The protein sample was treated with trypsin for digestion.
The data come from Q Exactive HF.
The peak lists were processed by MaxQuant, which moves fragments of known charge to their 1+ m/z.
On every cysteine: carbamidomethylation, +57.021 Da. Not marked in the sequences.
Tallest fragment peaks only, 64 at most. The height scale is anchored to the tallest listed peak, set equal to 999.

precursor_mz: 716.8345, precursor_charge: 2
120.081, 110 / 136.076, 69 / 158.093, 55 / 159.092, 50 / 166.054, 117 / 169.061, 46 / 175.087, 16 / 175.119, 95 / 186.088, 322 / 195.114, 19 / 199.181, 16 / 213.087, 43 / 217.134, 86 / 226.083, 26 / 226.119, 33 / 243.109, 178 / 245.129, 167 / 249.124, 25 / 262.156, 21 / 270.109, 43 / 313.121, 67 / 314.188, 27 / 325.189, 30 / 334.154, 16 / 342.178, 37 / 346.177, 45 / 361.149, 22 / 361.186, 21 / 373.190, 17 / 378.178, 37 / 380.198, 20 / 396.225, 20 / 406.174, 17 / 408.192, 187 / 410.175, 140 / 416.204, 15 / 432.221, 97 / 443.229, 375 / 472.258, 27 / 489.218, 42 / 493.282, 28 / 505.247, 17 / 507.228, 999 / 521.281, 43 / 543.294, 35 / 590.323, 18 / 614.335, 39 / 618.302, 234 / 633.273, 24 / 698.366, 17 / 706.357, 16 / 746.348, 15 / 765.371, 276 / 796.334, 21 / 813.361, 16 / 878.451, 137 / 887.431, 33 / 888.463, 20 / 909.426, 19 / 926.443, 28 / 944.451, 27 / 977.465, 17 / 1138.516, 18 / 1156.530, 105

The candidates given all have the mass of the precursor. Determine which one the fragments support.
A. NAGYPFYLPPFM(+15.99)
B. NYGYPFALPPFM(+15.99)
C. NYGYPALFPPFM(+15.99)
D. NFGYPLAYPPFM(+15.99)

A, peptide NAGYPFYLPPFM(+15.99).

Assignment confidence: 99%
Peak assignments: 166.054 [y1 +M(+15.99)] | 313.121 [y2 +F] | 410.175 [y3 +P] | 507.228 [y4 +P] | 186.088 [b2 +NA] | 243.109 [b3 +G] | 406.174 [b4 +Y] | 813.361 [b7 +PFY] | 926.443 [b8 +L] | 249.124 [y2-CH4SO] | 346.177 [y3-CH4SO] | 443.229 [y4-CH4SO] | 489.218 [y4-H2O] | 169.061 [b2-NH3] | 226.083 [b3-NH3] | 633.273 [b6-NH3] | 796.334 [b7-NH3] | 158.093 [a2] | 378.178 [a4] | 195.114 [PP internal] | 217.134 [PF-CO internal] | 245.129 [PF internal] | 408.192 [YPF internal] | 521.281 [PFYL internal] | 120.081 [imm. F] | 136.076 [imm. Y]